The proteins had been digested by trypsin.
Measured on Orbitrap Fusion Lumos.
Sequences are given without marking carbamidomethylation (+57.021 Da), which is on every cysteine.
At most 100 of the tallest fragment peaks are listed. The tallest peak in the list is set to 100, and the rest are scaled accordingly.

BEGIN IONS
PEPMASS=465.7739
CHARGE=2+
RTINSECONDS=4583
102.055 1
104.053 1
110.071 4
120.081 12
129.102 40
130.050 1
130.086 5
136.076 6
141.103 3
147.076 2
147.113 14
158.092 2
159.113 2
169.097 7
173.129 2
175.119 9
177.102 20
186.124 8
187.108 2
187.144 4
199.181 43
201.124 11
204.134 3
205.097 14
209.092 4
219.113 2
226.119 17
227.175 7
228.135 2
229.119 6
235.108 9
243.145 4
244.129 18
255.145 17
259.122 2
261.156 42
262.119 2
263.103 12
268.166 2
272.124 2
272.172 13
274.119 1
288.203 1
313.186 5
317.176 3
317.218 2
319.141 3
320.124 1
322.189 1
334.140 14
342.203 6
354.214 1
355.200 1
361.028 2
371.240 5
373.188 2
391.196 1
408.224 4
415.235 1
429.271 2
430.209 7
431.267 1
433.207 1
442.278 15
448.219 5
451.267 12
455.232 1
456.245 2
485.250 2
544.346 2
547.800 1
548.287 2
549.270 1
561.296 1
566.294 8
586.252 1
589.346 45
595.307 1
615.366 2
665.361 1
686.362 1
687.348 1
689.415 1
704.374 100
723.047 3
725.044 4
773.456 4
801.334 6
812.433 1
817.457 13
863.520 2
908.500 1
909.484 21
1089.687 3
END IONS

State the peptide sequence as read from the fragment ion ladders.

With m/z 465.7739 and charge 2+, the precursor has a neutral mass of 929.533 Da.

We read the y series from the C-terminus, starting from water plus a proton (19.018):
y1 175.119: +156.101 = R
y2 272.172: +97.053 = P
y3 371.240: +99.068 = V
y4 442.278: +71.038 = A
y5 589.346: +147.068 = F
y6 704.374: +115.028 = D
y7 817.457: +113.083 = L/I
MH+ minus the last y ion: 113.08 = L/I

b series, N-terminal residue first, counted from a proton (1.007):
b2 227.175: +226.168 = maybe L/I + L/I
b3 342.203: +115.028 = D

Peptide matched to the spectrum: LIDFAVPR, computed mass 929.533 Da. The masses do not tell L from I, so that choice is not read from the ladders.

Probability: 0.99
Annotated peaks: 175.12 = y1, 272.17 = y2, 371.24 = y3, 442.28 = y4, 589.35 = y5, 704.37 = y6, 817.46 = y7, 227.18 = b2, 342.20 = b3, 158.09 = y1-NH3, 255.15 = y2-NH3, 354.21 = y3-NH3, 686.36 = y6-H2O, 687.35 = y6-NH3, 199.18 = a2, 201.12 = int. ID-CO, 219.11 = int. FA, 229.12 = int. ID, 235.11 = int. DF-CO, 263.10 = int. DF, 268.17 = int. AVP, 334.14 = int. DFA, 415.24 = int. FAVP, 433.21 = int. DFAV, 120.08 = imm. F